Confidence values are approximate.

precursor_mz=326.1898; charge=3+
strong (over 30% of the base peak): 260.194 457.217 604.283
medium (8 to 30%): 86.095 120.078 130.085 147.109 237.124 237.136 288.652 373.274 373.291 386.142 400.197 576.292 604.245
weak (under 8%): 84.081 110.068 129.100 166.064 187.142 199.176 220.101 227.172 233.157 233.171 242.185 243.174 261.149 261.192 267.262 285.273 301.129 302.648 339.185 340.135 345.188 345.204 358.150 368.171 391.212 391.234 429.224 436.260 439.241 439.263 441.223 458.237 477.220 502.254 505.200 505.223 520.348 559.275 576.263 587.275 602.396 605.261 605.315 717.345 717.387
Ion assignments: imm. K-NH3 = 84.081, imm. L/I = 86.095, b2-H2O(2+) = 110.068, imm. F = 120.078, y1-H2O = 129.100, y1-NH3 = 130.085, y1 = 147.109, y3(2+) = 187.142, internal-IL = 227.172, b2 = 237.136, y2-H2O = 242.185, y2-NH3 = 243.174, y2 = 260.194, internal-HY = 301.129, b5(2+) = 302.648, internal-HYG = 358.150, y3 = 373.274, b3 = 400.197, a4 = 429.224, y7(2+) = 439.241, b4 = 457.217, y4 = 520.348, a5 = 576.292, b5 = 604.283
Best candidate: VHYGFILK (good, 95%)
Modified residues: none
Molecular formula: C49H73N11O10
Monoisotopic mass: 975.5542 Da
Matched intensity: 70%
Taxon: Homo sapiens
Stretches of unproven order: none

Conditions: organism=Homo sapiens. Digestion was done with trypsin. Acquisition was done on TripleTOF 5600.